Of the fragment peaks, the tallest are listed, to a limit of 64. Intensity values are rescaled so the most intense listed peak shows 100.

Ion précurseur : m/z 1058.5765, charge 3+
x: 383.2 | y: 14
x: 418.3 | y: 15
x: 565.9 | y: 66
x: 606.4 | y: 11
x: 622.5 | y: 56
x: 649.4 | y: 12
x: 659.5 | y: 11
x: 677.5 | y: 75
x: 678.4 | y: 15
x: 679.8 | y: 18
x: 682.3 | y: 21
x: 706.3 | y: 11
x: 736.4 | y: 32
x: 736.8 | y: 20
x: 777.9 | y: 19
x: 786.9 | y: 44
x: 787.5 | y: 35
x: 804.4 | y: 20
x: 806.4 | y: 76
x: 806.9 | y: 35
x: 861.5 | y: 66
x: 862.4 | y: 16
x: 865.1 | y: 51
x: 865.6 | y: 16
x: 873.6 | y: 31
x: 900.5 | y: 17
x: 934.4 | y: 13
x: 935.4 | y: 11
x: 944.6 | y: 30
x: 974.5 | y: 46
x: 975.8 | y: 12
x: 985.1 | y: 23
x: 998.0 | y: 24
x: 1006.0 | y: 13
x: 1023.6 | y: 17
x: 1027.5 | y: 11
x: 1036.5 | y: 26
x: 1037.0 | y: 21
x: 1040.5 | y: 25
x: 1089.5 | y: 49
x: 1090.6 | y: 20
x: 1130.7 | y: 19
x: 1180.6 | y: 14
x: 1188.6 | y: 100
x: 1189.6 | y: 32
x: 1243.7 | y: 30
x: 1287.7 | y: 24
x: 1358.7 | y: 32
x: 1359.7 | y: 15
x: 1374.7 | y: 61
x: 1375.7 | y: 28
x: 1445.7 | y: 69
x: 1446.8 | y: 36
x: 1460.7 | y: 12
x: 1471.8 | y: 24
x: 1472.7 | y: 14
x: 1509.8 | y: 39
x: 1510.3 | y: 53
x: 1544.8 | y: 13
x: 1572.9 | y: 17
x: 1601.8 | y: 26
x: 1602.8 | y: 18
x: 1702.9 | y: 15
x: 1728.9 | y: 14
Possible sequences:
1) (tmtpro)-ITSAPVADALDLTGVASVVDIGGGQGHLVH [confident, 99%]
Modifications: a TMTpro tag on the N-terminus; Formula: C133[13C]7H230N36[15N]2O45; Precursor error: +0.8 ppm; Bond coverage: 21 of 29; Protein match: O-methyltransferase (KY5_6672c, A0A291QIR9); Organism: Streptomyces formicae; Observed mass: 3172.708 Da; Specificity: one end was not made by the enzyme; Order not shown by the fragments: T2-S3, P5-V6, D8-A9, G23-L28
Identified fragments:
418.3	b1
606.4	b3
622.5	b10++
649.4	a4
659.5	b4-H2O
677.5	b4
678.4	b4 iso1
682.3	y21+++
736.4	b12++
804.4	y8
861.5	y9
862.4	y9 iso1
865.1	b15++
873.6	b6
900.5	b16++
944.6	b7
974.5	y10
1089.5	y11
1090.6	y11 iso1
1130.7	b9
1188.6	y12
1189.6	y12 iso1
1243.7	b10
1287.7	y13
1358.7	b11
1359.7	b11 iso1
1374.7	y14
1375.7	y14 iso1
1445.7	y15
1446.8	y15 iso1
1460.7	b28++
1471.8	b12
1472.7	b12 iso1
1510.3	b29++
1544.8	y16
1572.9	b13
1601.8	y17
1602.8	y17 iso1
1702.9	y18
1728.9	b15

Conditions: Species: Streptomyces formicae. Enzyme: trypsin. The fragmentation method was CID, and the measurements were made on Orbitrap Eclipse. Fragment m/z values are accurate only to about 0.5.